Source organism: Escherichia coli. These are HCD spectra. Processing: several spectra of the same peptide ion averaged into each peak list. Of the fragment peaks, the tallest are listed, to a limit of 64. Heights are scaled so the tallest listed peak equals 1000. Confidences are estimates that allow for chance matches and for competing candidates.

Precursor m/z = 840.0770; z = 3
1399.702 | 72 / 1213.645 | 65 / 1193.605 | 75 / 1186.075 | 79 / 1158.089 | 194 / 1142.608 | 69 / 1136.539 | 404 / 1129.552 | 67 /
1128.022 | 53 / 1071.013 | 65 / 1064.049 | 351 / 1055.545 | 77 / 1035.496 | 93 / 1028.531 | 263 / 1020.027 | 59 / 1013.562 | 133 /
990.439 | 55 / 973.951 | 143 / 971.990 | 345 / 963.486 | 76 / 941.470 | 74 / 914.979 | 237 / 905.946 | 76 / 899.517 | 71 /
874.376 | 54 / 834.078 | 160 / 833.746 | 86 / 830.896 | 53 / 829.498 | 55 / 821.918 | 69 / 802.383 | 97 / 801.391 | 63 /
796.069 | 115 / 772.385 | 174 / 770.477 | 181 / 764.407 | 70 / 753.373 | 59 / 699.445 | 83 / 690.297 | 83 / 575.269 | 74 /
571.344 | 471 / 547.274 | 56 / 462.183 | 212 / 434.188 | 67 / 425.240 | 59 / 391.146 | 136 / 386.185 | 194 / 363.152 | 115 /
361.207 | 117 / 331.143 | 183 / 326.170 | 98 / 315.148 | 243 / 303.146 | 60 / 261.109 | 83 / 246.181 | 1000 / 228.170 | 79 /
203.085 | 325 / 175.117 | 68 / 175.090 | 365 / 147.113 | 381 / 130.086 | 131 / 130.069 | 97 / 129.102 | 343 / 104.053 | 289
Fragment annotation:
- y(1), 147.113
- y(2), 246.181
- y(3), 361.207
- y(5), 571.344
- y(6), 699.445
- y(7), 770.477
- y(8), 899.517
- b(2), 203.085
- b(4), 391.146
- b(5), 462.183
- b(6), 575.269
- b(7), 690.297
- b(10), 990.439
- y(1)-H2O, 129.102
- y(1)-NH3, 130.086
- y(2)-H2O, 228.170
- y(19)-H2O²⁺, 1020.027
- y(20)-H2O²⁺, 1055.545
- b(22)-H2O²⁺, 1128.022
- a(2), 175.090
- a(4), 363.152
- a(5), 434.188
- a(6), 547.274
- precursor-H2O³⁺, 834.078
- int. PID, 326.170
- int. AGMA, 331.143
- int. PIDV, 425.240
- Imm-M, 104.053
Top candidate: MAGMAIDGKDKGEAEN[+0.9840]EAKPIDVK
Confidence in the match: 99%
Chemical formula: C105H176N28O39S2 | Explained intensity: 54% | Cleavages seen: 13 of 23 | Protein's organism: Escherichia coli